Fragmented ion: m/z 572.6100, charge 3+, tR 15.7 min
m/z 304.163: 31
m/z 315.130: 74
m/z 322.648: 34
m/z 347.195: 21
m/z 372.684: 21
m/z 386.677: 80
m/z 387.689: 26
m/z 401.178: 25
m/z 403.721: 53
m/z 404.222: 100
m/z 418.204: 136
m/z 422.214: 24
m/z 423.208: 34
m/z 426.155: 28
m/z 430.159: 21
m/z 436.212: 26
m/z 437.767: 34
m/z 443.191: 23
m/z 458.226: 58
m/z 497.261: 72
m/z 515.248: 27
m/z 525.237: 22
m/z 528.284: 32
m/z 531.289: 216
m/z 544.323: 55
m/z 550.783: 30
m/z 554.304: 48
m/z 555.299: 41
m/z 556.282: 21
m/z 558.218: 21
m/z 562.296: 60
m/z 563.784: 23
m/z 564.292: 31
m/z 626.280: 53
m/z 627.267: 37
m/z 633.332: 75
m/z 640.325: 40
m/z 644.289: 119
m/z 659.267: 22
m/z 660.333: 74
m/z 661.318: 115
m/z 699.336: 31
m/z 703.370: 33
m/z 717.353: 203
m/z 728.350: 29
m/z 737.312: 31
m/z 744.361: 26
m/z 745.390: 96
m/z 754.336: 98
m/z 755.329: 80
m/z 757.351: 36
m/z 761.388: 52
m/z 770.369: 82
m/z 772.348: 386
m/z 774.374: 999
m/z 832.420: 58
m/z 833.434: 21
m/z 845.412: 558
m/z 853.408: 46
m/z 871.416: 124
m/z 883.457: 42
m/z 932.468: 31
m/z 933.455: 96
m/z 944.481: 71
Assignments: y2 304.163, y3 418.204, y4 531.289, y5 660.333, y6 717.353, y7 774.374, y7++ 387.689, y8 845.412, y8++ 423.208, y9 944.481, b4 458.226, b5 515.248, b6 644.289, b7 772.348, b8 871.416, y3-NH3 401.178, y6-H2O 699.336, y7-NH3 757.351, b6-H2O 626.280, b6-NH3 627.267, b7-H2O 754.336, b8-H2O 853.408, QGE internal 315.130, DQGE internal 430.159, QGEQ internal 443.191
Match: LTDQGEQVAGGELNER
ID confidence: 0.99
Modified residues: none
Formula: C69H114N22O29
Precursor error: -2.3 ppm
Intensity explained: 66%
Source protein: Serine-threonine protein kinase (MXAN_1088, Q1DDC5)
Protein positions: 72-87
Species: Myxococcus xanthus
Observed mass: 1714.808 Da
Order not fixed by the main ion series: L1-Q4, E15-R16
Probable co-eluting peptide: KDPTADAALAQASQTAR, charge 3, m/z 572.30; its peaks: y5 562.296, y6 633.332, y7 761.388, b8 770.369, b9 883.457

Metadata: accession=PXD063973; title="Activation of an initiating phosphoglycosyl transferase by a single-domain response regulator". In terms of species, the sample is from Myxococcus xanthus DK 1622. Protease for the digest: trypsin. Fragment spectra were generated by HCD and measured on Orbitrap Exploris 480.